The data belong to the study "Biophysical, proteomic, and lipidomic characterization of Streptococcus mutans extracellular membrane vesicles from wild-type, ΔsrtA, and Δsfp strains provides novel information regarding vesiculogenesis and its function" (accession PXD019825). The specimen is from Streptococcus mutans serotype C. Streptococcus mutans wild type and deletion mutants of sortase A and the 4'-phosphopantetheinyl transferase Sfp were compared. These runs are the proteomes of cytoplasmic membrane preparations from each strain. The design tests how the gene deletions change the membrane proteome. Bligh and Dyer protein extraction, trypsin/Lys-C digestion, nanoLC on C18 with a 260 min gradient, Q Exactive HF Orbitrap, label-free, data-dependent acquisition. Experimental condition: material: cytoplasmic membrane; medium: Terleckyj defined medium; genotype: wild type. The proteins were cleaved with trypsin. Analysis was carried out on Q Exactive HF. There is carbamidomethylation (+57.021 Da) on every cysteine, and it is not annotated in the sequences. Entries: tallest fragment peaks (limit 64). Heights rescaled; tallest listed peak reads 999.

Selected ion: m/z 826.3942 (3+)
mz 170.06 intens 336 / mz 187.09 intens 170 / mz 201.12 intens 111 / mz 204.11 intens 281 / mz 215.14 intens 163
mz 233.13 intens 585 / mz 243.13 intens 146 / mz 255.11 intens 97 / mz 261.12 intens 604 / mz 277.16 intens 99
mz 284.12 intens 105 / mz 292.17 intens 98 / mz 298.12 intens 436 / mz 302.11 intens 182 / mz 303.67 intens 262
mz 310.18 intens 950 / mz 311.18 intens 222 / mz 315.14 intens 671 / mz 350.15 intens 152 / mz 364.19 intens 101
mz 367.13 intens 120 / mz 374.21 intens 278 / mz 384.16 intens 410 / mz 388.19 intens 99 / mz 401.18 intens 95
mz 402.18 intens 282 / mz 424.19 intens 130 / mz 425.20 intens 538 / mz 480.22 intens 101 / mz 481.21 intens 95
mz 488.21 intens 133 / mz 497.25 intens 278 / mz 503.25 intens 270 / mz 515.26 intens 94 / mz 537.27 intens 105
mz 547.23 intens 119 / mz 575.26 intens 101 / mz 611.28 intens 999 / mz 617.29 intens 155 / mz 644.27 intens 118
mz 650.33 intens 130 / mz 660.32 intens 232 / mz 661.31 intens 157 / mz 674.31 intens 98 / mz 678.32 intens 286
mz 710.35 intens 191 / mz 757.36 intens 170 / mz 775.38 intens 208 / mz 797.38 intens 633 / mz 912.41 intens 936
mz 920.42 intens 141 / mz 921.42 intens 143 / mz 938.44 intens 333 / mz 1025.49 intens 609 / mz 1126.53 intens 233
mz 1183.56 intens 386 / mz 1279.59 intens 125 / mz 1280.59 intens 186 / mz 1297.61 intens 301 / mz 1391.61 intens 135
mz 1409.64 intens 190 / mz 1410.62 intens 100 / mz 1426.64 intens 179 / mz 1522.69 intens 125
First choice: WQSIYPYLENGTLDSVWDYK
Estimated probability: 0.99
Modifications: none | Elemental formula: C117H161N25O35 | Bond coverage: 17 of 19 | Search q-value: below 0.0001 | Species: Streptococcus mutans | Precursor neutral mass: 2476.161 Da
Ions assigned: 611.28 y4+, 310.18 y2+, 912.41 y7+, 315.14 b2+, 797.38 y6+, 1025.49 y8+, 261.12 internal YP, 233.13 internal YP-CO, 425.20 y3+, 298.12 b2-NH3+, 384.16 b3-H2O+, 1183.56 y10+, 938.44 b7+, 1297.61 y11+, 678.32 b5+, 402.18 b3+, 497.25 b4-H2O+, 374.21 internal IYP, 503.25 internal PYLE, 1126.53 y9+, 660.32 b5-H2O+, 775.38 b6+, 710.35 y5+, 1280.59 y11-NH3+, 302.11 internal WD, 1426.64 y12+, 757.36 b6-H2O+, 215.14 internal TL, 617.29 internal PYLEN, 243.13 internal LE, 921.42 b7-NH3+, 920.42 b7-H2O+, 488.21 internal DSVW, 650.33 a5+, 424.19 internal YPY, 1279.59 y11-H2O+, 1522.69 y13-NH3+, 201.12 internal SI, 537.27 internal IYPY, 364.19 internal SIY, 277.16 internal IY, 674.31 internal PYLENG, 292.17 y2-H2O+, 401.18 internal VWD, 515.26 b4+